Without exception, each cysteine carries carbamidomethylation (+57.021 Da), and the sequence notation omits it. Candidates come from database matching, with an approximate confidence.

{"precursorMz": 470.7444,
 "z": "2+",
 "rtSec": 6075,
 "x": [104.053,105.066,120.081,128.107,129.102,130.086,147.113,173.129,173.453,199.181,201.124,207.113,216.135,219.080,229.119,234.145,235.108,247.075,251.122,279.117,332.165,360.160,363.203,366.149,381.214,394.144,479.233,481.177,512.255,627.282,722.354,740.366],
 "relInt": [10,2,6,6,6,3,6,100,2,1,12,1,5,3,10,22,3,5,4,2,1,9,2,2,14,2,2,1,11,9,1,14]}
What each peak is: y1+ +K (147.113), y2+ +S (234.145), y3+ +F (381.214), y4+ +M (512.255), y5+ +D (627.282), y6+ +L (740.366), b2+ +SI (201.124), y1-H2O+ (129.102), y1-NH3+ (130.086), y2-H2O+ (216.135), y3-H2O+ (363.203), y6-H2O+ (722.354), a2+ (173.129), int(FS-CO) (207.113), int(DM-CO) (219.080), int(LD) (229.119), int(FS) (235.108), int(DM) (247.075), int(MF-CO) (251.122), int(MF) (279.117), int(LDM) (360.160), int(MFS) (366.149), int(DMF) (394.144), int(DMFS) (481.177), imm M (104.053), imm F (120.081)
First choice: SILDMFSK (prob. 50%) or SLLDMFSK (prob. 50%)
Leucine and isoleucine cannot be told apart here.
Neutral mass: 939.474 Da

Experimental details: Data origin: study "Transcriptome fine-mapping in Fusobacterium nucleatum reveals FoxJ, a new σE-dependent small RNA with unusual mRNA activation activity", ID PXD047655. Species of origin: Fusobacterium nucleatum subsp. nucleatum ATCC 23726. Conditions of this sample: strain: ATCC 23726; material: cells; genome: NZ_CP028109.1. Enzymatic digestion was performed using trypsin. Instrument: Orbitrap Fusion, HCD.